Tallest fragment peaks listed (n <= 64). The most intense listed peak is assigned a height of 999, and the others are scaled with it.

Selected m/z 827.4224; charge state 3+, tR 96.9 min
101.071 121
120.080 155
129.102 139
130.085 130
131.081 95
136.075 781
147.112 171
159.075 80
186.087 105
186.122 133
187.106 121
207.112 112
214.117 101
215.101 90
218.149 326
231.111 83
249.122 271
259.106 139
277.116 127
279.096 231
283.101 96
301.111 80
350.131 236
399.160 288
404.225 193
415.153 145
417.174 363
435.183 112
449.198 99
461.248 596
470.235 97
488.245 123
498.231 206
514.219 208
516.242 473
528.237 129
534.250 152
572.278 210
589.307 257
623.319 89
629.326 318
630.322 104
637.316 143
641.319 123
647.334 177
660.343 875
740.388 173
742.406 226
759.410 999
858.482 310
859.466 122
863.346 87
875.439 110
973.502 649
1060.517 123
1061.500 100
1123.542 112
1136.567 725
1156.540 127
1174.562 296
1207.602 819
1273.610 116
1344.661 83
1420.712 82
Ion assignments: immonium Q 101.07 | immonium F 120.08 | y1-H2O 129.10 | y1-NH3 130.09 | internal GT-CO 131.08 | immonium Y 136.08 | y1 147.11 | internal GT 159.08 | internal GQ 186.09 | internal NV-CO 186.12 | internal DV-CO 187.11 | internal NV 214.12 | internal DV 215.10 | y2 218.15 | a2 249.12 | b2-H2O 259.11 | b2 277.12 | internal YD 279.10 | internal DGQ 301.11 | internal AYD 350.13 | y3 404.23 | internal DGQN 415.15 | b4-H2O 417.17 | b4 435.18 | internal VAYD 449.20 | y4 461.25 | b5-H2O 516.24 | b5 534.25 | y5-NH3 572.28 | y5 589.31 | b6-H2O 629.33 | b6 647.33 | y6 660.34 | b7-H2O 742.41 | y7 759.41 | y8 858.48 | b8 875.44 | y9 973.50 | b10 1060.52 | y10 1136.57 | b11 1174.56 | y11 1207.60 | b13 1344.66 | y13 1420.71
Shortlist:
* EFGTVLLDGQNVAYDVVAQGWAK, probability 99%
Elemental formula: C113H170N28O35
Theoretical neutral mass: 2479.2383 Da
Precursor mass error: +2.8 ppm
Share of listed intensity explained: 82%
Cleavages seen: 18 of 22
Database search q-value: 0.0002
Protein match: Ribonuclease (AXG93_1027s1120, A0A176W327)
Taxon: Marchantia polymorpha
Order not fixed by the main ion series: E1-F2, G3-T4, L7-D8, G9-Q10

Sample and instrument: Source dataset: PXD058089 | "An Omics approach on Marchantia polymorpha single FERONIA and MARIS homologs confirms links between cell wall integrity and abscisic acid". Species: Marchantia polymorpha. Sample details: run type: fraction series; material: thallus with rhizoids; pooled conditions: Tak-1, Tak-2, Mpfer-1, Mpmri-1; extract: strong cation exchange fractionation; fraction: SCX fraction 6. Peptides were produced with trypsin as the protease. How were the spectra acquired? On Q Exactive Plus, using HCD.